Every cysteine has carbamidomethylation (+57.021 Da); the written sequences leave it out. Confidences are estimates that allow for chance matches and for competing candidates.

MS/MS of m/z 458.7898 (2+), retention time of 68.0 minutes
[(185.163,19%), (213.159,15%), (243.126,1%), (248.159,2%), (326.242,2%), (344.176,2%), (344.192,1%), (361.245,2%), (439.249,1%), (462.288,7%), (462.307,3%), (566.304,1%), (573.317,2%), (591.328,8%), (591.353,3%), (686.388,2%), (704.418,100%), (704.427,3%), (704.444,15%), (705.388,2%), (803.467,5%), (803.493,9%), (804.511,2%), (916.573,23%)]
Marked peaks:
248.159,y2
361.245,y3
462.288,y4
591.328,y5
704.418,y6
803.493,y7
213.159,b2
326.242,b3
573.317,y5-H2O
344.192,y6-NH3^2
185.163,a2
Assignment: LVLETLTK [almost certain]
Theoretical neutral mass: 915.5641 Da
Share of listed intensity explained: 72%
Bond coverage: 6 of 7
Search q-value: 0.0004

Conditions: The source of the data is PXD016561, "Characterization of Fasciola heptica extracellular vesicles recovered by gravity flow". The sample analysed here came from Fasciola hepatica. Sample details: material: extracellular vesicles from excretory-secretory products; time: adult stage, 5 h culture; extract: gravity flow dialysis isolation. The digestion used trypsin.